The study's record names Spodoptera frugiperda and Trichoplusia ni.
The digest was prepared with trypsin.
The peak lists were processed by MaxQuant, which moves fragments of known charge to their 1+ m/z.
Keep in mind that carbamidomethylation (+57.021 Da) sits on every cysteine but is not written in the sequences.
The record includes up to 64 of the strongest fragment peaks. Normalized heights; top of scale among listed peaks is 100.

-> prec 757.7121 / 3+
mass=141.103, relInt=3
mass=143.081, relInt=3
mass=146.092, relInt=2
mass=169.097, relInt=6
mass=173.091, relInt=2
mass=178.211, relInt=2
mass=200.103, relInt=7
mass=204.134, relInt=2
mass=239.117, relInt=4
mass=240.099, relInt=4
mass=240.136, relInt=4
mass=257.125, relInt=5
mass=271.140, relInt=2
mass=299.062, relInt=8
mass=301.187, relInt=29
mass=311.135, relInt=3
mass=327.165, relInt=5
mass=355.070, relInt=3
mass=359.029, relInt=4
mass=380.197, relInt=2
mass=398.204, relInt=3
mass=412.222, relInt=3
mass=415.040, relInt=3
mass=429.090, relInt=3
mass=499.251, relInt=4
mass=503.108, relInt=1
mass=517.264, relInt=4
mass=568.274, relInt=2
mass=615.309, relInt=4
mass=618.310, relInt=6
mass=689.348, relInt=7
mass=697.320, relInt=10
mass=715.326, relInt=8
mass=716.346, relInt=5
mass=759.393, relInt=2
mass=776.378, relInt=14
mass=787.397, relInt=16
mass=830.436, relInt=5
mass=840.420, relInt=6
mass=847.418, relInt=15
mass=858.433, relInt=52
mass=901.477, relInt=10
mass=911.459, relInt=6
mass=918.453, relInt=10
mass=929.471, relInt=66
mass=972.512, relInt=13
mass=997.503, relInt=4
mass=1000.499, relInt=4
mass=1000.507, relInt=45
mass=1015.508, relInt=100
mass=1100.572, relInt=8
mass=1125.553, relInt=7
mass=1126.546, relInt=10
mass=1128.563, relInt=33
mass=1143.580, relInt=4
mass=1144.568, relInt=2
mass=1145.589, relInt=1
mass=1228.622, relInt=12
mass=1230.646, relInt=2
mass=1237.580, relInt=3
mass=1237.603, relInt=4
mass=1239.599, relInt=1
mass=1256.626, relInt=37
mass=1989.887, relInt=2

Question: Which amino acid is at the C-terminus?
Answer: K (lysine).

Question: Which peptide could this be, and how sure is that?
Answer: TDRLETAAAAQQPAASATSEPGK [0.99]

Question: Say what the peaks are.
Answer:
ion	m/z
int(PA-CO)	141.103
int(AA)	143.081
int(PA)	169.097
int(TA)	173.091
int(AQ)	200.103
y2+	204.134
int(PAA)	240.136
int(QQ)	257.125
int(AAQ)	271.140
y3+	301.187
int(PAAS)	327.165
int(PAASA)	398.204
y4-H2O+	412.222
y5-H2O+	499.251
y5+	517.264
b5+	615.309
y6+	618.310
y7+	689.348
y8+	776.378
b7+	787.397
a8+	830.436
b8-H2O+	840.420
y9+	847.418
b8+	858.433
a9+	901.477
b9-H2O+	911.459
y10+	918.453
b9+	929.471
a10+	972.512
y11-H2O+	997.503
b10+	1000.507
y11+	1015.508
a11+	1100.572
y12-H2O+	1125.553
y12-NH3+	1126.546
b11+	1128.563
b12-NH3+	1239.599
b12+	1256.626

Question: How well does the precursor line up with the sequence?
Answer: Against the calculated m/z of 757.7119, the error is +0.3 ppm.

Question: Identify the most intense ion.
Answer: Ion y11+ is the peak at m/z 1015.508: the last 11 residues (PAASATSEPGK), charge 1+.

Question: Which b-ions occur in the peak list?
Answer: b5, b7, b8, b9, b10, b11 and b12.

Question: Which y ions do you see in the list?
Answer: y2, y3, y5, y6, y7, y8, y9, y10 and y11.